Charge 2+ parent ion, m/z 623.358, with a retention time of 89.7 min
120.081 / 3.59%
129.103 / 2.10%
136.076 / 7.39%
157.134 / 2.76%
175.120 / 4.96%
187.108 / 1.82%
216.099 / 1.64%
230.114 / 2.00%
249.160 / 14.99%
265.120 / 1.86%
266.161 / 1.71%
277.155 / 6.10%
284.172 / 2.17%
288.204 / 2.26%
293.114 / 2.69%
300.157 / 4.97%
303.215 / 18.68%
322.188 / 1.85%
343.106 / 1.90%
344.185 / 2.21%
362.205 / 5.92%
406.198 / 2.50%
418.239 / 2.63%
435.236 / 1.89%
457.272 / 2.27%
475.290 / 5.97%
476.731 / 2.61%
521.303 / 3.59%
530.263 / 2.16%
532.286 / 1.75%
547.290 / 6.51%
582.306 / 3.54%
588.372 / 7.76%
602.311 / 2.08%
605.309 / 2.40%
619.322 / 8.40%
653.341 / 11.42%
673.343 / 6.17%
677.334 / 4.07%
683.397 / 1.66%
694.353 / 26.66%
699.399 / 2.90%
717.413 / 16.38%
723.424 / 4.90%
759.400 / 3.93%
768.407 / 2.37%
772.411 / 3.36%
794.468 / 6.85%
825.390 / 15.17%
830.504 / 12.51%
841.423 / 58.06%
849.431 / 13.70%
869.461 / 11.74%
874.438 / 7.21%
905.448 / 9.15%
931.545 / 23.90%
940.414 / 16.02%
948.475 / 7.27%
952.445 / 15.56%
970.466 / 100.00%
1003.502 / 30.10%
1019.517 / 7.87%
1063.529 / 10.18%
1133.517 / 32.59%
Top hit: VSQTLELLSQK
Reliability: fairly high
PTMs: none
Theoretical neutral mass: 1244.6976 Da
Share of listed intensity explained: 14%
Bonds covered: 7 of 10
Protein: Dynamin-like protein, putative (BN1205_058930, B9Q341)
Organism: Toxoplasma gondii
Measured neutral mass: 1244.701 Da
Residues the ladder does not order: V1-S2, S9-K11
Fragment annotation: y3 (362.21), y4 (475.29), y5 (588.37), y6 (717.41), y7 (830.50), y8 (931.55), b2 (187.11), y1-H2O (129.10), y4-H2O (457.27), y6-H2O (699.40), y9-H2O^2 (521.30)

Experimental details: The study covers Homo sapiens and Toxoplasma gondii RH. The study tests whether the transcription factors AP2XII-1 and AP2XI-2 repress merozoite genes in Toxoplasma tachyzoites. Human fibroblasts were infected with an RH strain in which both factors carry auxin-inducible degrons. The cells were treated with indole-3-acetic acid for 24, 32 or 48 h or mock-treated, and whole-proteome changes were measured in three biological replicates per condition. Sample conditions: strain: RH AP2XII-1 mAID / AP2XI-2 mAID; material: infected human foreskin fibroblast cells; genotype: AP2XII-1 and AP2XI-2 conditional double knockdown (auxin-inducible degron); treatment: indole-3-acetic acid (AP2 depletion); time: 48 h; medium: DMEM with 10% fetal bovine serum. Digestion enzyme: trypsin. Run on Q Exactive HF.